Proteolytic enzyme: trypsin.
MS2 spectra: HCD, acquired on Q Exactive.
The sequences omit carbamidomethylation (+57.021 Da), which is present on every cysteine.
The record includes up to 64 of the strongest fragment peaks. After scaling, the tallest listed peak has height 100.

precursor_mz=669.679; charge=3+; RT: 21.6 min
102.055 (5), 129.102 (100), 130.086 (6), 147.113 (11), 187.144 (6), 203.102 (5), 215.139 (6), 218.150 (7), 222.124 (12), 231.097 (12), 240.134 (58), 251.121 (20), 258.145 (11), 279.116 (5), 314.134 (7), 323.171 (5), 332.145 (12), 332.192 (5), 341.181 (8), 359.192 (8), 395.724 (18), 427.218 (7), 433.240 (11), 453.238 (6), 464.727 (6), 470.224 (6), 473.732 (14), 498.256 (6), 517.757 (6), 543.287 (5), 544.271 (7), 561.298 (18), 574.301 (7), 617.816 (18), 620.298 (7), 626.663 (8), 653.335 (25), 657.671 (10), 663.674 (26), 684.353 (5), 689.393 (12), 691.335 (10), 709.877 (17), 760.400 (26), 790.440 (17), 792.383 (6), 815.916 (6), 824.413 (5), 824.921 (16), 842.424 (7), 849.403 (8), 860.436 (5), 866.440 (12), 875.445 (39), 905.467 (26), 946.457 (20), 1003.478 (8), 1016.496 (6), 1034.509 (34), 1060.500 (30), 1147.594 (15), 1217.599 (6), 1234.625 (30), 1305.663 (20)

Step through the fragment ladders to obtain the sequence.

Precursor at m/z 669.679 and 3+, hence neutral mass 2006.015 Da.

y ladder from the C-terminus, baseline water + proton = 19.018:
y1 147.113: +128.095 = K
y2 218.150: +71.037 = A
y3 332.192: +114.042 = N
y4 433.240: +101.048 = T
y5 561.298: +128.058 = Q
y6 689.393: +128.095 = K
y7 790.440: +101.047 = T
y8 905.467: +115.027 = D
y9 1034.509: +129.042 = E
y10 1147.594: +113.085 = L/I
y11 1234.625: +87.031 = S
y12 1305.663: +71.038 = A
Interval from the last y ion to the full peptide (MH+): 701.36 = residues not identified by this step

b series, read from the N-terminus, starting from a proton (1.007):
b2 258.145: +257.138 = perhaps E + K, or R + T (order unknown)
b3 359.192: +101.047 = T
b? 860.436: +501.244 = residues not identified by this step

b 359.192 plus y 1305.663 differs from the neutral mass plus two protons by 343.17 = residues not identified by this step

These steps get as far as [257.138 Da]T[343.17 Da]ASLEDTKQTNAK, leaving the gaps open. Each L may be isoleucine.

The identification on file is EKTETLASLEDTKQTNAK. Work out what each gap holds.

EK accounts for the 257.138 gap (calc. 257.138).
ETL accounts for the 343.17 gap (calc. 343.174).
Whole peptide: calculated 2006.017 Da, measured 2006.015.

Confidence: very high
Ion assignments: 147.113 y1; 218.150 y2; 332.192 y3; 433.240 y4; 561.298 y5; 689.393 y6; 790.440 y7; 395.724 y7++; 905.467 y8; 453.238 y8++; 1034.509 y9; 517.757 y9++; 1147.594 y10; 574.301 y10++; 1234.625 y11; 617.816 y11++; 1305.663 y12; 653.335 y12++; 709.877 y13++; 760.400 y14++; 824.921 y15++; 875.445 y16++; 626.663 y17+++; 258.145 b2; 359.192 b3; 860.436 b8; 129.102 y1-H2O; 130.086 y1-NH3; 543.287 y5-H2O; 544.271 y5-NH3; 1016.496 y9-H2O; 815.916 y15-H2O++; 866.440 y16-H2O++; 240.134 b2-H2O; 341.181 b3-H2O; 470.224 b4-H2O; 684.353 b6-H2O; 842.424 b8-H2O; 102.055 a1; 663.674 precursor-H2O+++; 187.144 internal-TL-CO; 203.102 internal-TE-CO; 215.139 internal-TL; 231.097 internal-TE; 314.134 internal-TET-H2O; 332.145 internal-TET